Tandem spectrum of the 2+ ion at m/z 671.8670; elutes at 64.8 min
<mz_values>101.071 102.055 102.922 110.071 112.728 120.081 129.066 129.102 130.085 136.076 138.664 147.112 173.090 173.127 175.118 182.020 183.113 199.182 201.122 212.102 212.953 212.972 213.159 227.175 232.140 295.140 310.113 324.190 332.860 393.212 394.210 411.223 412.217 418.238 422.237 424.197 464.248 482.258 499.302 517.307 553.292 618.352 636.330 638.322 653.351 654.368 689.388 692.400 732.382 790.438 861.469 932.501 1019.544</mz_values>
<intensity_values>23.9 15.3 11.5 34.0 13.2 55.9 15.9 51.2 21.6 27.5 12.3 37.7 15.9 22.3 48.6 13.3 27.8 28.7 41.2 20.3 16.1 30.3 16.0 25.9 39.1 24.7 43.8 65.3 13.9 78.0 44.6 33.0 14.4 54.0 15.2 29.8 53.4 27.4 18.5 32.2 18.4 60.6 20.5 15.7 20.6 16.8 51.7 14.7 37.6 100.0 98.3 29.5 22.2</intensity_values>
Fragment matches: 101.071 is Imm-Q | 173.090 is int AT | 173.127 is int LS-CO | 175.118 is y1 | 183.113 is a2 | 201.122 is int LS | 213.159 is int VL | 232.140 is y2 | 324.190 is b3 | 393.212 is b4-H2O | 411.223 is b4 | 418.238 is y4 | 422.237 is y9-H2O++ | 464.248 is b5-H2O | 482.258 is b5 | 499.302 is y5-H2O | 517.307 is y5 | 553.292 is b6 | 618.352 is y6 | 636.330 is b7-H2O | 689.388 is y7 | 790.438 is y8 | 861.469 is y9 | 932.501 is y10 | 1019.544 is y11
Hits:
1. [Gln->pyro-Glu]-QVLSAATATVSVGR: 99%
Mass error: -4.3 ppm; Share of listed intensity explained: 59%; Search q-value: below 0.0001; Protein match: Epiplakin 1 (EPPK1, A0A3Q1LMV9); Protein's organism: Bos taurus

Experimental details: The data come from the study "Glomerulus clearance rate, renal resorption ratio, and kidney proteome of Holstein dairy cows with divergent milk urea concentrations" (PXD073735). The sample originates from Bos taurus. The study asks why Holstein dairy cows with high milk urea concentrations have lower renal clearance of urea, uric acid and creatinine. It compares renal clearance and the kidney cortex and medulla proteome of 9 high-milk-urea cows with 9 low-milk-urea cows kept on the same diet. The sample: strain: German Holstein; material: kidney cortex and medulla; medium: total mixed ration, 15% crude protein. The digestion used trypsin. What were the spectra measured on? Q Exactive HF.